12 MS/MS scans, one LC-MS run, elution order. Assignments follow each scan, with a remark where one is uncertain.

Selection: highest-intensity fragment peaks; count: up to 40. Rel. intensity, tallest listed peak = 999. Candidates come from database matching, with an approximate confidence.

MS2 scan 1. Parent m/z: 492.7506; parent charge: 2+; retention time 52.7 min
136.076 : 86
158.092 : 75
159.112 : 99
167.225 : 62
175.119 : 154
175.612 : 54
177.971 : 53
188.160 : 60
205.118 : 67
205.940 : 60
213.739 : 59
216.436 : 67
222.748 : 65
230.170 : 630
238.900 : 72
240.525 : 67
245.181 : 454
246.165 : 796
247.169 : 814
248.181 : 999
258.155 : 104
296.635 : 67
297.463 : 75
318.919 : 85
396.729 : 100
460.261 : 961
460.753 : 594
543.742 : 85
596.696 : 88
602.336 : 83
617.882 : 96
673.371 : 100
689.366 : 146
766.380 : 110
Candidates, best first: not identified
Observed mass: 983.487 Da

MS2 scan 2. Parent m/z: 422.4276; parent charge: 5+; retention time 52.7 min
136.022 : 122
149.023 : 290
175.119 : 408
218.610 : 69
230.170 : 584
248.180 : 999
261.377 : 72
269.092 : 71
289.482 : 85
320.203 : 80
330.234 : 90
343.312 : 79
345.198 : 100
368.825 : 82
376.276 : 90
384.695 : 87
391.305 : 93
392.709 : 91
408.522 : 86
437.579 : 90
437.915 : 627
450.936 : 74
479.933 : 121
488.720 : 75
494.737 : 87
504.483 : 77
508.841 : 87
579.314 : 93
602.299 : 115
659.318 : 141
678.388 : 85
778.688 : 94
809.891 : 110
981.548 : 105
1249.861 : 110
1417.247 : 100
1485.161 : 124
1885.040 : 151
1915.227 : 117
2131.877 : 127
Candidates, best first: unassigned
Observed mass: 2107.102 Da

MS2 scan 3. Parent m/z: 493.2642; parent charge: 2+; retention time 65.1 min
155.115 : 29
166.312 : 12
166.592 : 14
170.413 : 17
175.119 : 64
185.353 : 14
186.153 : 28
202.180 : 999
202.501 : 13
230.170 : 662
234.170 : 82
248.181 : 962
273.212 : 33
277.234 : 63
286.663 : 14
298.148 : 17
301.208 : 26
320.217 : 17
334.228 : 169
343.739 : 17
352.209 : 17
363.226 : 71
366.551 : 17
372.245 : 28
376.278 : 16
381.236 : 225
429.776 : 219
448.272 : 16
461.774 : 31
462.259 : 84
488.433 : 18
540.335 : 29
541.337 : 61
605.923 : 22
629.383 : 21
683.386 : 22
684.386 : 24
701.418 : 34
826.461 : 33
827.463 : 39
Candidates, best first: no confident match
Observed mass: 984.514 Da

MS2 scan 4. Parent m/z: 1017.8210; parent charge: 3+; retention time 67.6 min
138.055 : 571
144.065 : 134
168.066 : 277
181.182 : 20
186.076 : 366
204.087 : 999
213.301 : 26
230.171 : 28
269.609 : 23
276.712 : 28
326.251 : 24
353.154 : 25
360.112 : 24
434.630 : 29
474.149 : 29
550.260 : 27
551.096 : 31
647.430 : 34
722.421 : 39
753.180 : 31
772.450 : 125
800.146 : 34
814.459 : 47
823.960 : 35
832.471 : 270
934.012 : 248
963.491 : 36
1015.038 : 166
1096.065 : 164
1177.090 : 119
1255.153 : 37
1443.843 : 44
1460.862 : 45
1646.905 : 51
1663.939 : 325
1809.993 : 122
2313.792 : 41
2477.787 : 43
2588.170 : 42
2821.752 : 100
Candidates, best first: unknown
Observed mass: 3050.441 Da

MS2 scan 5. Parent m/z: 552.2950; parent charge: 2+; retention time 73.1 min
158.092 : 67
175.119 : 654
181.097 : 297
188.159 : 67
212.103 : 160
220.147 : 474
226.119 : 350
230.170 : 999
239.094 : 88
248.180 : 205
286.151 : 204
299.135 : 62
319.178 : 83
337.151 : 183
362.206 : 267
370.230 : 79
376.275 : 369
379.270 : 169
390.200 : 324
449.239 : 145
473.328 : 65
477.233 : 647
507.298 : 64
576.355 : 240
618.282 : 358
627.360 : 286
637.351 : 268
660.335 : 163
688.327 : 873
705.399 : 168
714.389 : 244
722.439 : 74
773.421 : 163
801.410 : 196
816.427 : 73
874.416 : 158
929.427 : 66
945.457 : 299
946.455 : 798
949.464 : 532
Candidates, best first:
1) (+229.16)-C(+57.02)SPNLQR, probability 75%
Observed mass: 1102.575 Da
Interpreted peaks:
y1-NH3	158.092
y1	175.119
cleaved tag	230.170
y2-NH3	286.151
internal-SPN	299.135
a1	362.206
b1	390.200
a2	449.239
b2	477.233
y5	627.360
a4	660.335
b4	688.327
y6	714.389
a5	773.421
b5	801.410

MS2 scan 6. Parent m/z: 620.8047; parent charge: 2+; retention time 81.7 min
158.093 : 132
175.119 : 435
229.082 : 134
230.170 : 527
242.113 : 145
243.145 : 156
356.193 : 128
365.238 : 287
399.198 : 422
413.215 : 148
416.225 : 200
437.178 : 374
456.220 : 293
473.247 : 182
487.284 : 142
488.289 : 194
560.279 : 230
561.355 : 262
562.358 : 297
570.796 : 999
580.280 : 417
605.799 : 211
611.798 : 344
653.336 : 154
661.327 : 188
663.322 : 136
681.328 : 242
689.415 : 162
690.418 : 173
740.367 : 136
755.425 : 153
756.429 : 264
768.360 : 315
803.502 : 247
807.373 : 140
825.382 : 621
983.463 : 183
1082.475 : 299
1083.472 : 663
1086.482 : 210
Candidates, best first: unassigned
Observed mass: 1239.595 Da

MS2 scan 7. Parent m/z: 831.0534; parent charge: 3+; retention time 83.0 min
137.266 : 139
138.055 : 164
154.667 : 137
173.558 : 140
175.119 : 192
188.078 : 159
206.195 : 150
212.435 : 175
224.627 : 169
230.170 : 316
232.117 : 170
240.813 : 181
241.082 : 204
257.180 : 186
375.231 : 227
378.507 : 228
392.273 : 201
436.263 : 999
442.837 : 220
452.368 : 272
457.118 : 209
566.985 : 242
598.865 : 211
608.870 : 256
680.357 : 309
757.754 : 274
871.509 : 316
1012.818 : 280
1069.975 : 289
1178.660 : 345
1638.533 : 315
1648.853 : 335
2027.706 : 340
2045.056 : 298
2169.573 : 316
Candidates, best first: not identified
Observed mass: 2490.138 Da

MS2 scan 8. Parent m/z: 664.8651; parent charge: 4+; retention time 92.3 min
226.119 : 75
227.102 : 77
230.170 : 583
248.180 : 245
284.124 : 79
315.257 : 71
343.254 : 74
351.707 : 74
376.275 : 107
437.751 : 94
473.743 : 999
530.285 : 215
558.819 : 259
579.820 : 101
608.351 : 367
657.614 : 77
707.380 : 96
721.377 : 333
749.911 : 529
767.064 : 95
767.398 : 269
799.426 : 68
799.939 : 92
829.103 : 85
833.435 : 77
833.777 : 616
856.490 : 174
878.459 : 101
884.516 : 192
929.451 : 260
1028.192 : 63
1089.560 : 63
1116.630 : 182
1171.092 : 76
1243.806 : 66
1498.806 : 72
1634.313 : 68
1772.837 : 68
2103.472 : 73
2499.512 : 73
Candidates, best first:
1) (+229.16)-SAASREDLVGPEVGASPQSGRK(+229.16), probability 90%
Mass error: -1.2 ppm | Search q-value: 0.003 | Protein: Ras-specific guanine nucleotide-releasing factor RalGPS2 (RALGPS2, Q86X27) | Species: Homo sapiens | Observed mass: 2655.431 Da | Order taken from the database: S1-R5, E6-D7, G10-E12, A15-S16, P17-R21
Interpreted peaks:
internal-PQ	226.119
internal-PE	227.102
cleaved tag	230.170
internal-GPE	284.124
b5++	351.707
y1	376.275
b7++	473.743
b8++	530.285
y9++	558.819
b9++	579.820
y10++	608.351
b12++	721.377
y13++	749.911
b14++	799.426
b16++	878.459
y6-NH3	884.516
b7-NH3	929.451
y9	1116.630
y13	1498.806

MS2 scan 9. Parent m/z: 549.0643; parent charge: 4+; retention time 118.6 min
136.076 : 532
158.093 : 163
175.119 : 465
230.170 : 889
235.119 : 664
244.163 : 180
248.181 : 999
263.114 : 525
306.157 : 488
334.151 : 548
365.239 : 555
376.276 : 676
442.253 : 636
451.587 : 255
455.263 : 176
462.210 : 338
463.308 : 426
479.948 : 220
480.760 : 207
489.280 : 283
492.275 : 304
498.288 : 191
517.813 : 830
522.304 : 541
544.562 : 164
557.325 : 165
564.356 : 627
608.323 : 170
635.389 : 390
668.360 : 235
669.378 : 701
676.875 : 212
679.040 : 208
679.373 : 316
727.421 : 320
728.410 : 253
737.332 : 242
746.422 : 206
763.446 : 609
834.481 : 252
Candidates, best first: no confident match
Observed mass: 2192.228 Da

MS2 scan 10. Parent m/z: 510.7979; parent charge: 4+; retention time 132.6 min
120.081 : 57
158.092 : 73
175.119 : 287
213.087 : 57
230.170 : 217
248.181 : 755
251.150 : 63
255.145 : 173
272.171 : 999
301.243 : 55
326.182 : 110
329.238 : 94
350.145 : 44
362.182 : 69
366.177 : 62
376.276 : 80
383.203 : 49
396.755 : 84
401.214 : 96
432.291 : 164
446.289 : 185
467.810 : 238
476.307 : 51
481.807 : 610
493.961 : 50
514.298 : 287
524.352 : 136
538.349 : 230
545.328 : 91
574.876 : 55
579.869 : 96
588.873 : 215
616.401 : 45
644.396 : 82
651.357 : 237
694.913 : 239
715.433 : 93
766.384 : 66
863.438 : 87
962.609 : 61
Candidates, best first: unidentified
Observed mass: 2039.162 Da

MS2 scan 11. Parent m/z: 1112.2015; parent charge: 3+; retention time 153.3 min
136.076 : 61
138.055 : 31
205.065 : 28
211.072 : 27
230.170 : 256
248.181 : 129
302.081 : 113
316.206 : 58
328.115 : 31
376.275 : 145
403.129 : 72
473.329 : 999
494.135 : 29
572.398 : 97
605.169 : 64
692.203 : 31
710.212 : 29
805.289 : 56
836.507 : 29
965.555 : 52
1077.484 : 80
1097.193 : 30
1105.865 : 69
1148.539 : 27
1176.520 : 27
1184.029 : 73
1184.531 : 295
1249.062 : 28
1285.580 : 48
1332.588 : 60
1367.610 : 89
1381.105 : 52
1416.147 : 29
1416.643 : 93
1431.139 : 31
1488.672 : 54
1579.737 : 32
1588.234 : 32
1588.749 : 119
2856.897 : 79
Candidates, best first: no peptide assigned
Observed mass: 3333.583 Da

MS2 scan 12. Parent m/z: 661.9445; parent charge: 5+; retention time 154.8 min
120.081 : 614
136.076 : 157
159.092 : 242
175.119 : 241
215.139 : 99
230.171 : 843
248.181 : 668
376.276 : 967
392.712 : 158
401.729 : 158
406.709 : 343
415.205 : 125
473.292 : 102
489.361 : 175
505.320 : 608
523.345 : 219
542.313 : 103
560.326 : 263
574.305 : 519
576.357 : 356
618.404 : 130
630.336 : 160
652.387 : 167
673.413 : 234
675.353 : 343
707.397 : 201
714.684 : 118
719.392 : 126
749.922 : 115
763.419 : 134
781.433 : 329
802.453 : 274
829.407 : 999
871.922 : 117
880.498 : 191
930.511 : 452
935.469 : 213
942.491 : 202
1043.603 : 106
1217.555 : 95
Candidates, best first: no peptide assigned
Observed mass: 3304.686 Da

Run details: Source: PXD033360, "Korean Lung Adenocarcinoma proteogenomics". The material is from Homo sapiens. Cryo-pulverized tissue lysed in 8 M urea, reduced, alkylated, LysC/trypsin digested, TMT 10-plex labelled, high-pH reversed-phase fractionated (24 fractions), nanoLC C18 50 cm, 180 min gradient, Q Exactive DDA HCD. The sample: material: lung tissue; clinical group: never-smoker lung adenocarcinoma without EGFR or ALK alteration; extract: tryptic peptides, high-pH reversed-phase fraction, global proteome; fraction: 5. The protein sample was treated with trypsin for digestion. The instrument in this experiment was Q Exactive; ions were fragmented by HCD.